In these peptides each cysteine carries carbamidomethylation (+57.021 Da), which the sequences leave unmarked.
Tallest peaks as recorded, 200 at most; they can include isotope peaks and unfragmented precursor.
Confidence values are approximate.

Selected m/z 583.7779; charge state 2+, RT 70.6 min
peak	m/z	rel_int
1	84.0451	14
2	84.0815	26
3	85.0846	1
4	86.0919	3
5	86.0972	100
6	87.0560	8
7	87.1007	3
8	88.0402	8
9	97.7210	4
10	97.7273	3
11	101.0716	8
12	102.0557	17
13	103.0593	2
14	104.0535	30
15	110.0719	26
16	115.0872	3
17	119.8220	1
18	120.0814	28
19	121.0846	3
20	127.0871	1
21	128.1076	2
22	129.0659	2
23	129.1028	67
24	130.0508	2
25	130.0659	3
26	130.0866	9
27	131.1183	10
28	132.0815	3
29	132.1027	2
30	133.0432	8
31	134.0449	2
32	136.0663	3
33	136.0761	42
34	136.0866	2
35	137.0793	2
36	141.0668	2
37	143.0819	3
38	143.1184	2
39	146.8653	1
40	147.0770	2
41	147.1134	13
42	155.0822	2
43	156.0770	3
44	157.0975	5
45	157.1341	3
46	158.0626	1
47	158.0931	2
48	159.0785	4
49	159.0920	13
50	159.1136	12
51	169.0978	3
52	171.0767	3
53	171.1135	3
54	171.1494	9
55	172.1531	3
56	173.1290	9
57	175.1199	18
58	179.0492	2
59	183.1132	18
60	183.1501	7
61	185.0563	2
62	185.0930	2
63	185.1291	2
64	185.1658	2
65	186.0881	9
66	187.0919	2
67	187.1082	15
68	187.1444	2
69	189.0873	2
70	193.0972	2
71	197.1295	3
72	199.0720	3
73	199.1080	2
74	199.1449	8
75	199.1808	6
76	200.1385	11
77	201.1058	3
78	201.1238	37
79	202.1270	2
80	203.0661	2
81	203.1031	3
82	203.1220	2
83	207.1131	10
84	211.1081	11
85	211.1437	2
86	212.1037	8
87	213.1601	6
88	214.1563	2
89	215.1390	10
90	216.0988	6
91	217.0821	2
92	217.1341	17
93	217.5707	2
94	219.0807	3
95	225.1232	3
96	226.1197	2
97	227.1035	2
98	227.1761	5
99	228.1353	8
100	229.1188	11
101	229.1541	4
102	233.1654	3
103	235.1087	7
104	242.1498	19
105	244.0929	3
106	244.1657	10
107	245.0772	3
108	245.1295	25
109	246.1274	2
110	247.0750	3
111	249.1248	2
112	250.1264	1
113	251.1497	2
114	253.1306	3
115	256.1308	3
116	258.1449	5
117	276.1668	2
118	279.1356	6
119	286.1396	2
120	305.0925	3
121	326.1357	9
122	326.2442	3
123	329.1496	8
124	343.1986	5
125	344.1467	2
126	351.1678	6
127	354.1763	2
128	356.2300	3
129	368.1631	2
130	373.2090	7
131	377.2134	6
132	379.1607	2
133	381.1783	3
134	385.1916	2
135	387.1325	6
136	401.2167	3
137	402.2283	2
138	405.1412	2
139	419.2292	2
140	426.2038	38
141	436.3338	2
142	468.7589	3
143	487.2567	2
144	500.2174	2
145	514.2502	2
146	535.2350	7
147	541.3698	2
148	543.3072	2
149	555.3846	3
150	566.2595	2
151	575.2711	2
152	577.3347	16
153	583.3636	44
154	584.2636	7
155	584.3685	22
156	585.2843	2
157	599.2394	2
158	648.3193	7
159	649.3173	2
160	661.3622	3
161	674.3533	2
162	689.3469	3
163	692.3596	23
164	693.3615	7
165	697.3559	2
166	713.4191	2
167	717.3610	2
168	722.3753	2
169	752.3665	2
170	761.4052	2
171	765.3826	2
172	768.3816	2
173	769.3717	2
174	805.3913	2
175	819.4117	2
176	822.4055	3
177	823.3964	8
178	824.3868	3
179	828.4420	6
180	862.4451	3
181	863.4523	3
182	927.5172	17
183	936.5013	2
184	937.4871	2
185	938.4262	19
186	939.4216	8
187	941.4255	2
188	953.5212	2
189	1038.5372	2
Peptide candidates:
1. EVDMDSLTTR (confidence 99%)
Chemical formula: C46H79N13O20S
Theoretical neutral mass: 1165.5285 Da
Precursor mass error: +10.9 ppm
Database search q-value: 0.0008
Measured neutral mass: 1165.541 Da
Order taken from the database: E1-V2, S6-L7
Peak annotations: 84.0451 is imm. E-H2O | 86.0972 is imm. L/I | 87.1007 is imm. L/I isotope | 88.0402 is imm. D | 102.0557 is a1 | 103.0593 is a1 isotope | 104.0535 is imm. M | 158.0931 is y1-NH3 | 175.1199 is y1 | 201.1238 is a2 | 202.1270 is a2 isotope | 211.1081 is b2-H2O | 229.1188 is b2 | 276.1668 is y2 | 326.1357 is b3-H2O | 344.1467 is b3 | 377.2134 is y3 | 577.3347 is y5 | 674.3533 is y6-H2O | 692.3596 is y6 | 693.3615 is y6 isotope | 805.3913 is y7-H2O | 823.3964 is y7 | 938.4262 is y8 | 939.4216 is y8 isotope

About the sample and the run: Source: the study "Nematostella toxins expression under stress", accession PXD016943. Origin (species): Nematostella vectensis. Sample conditions: material: whole polyps (3 females pooled); strain: North Carolina population; treatment: control (20 °C, normal conditions). The proteins had been digested by trypsin. Fragmentation by HCD; spectra measured on Q Exactive.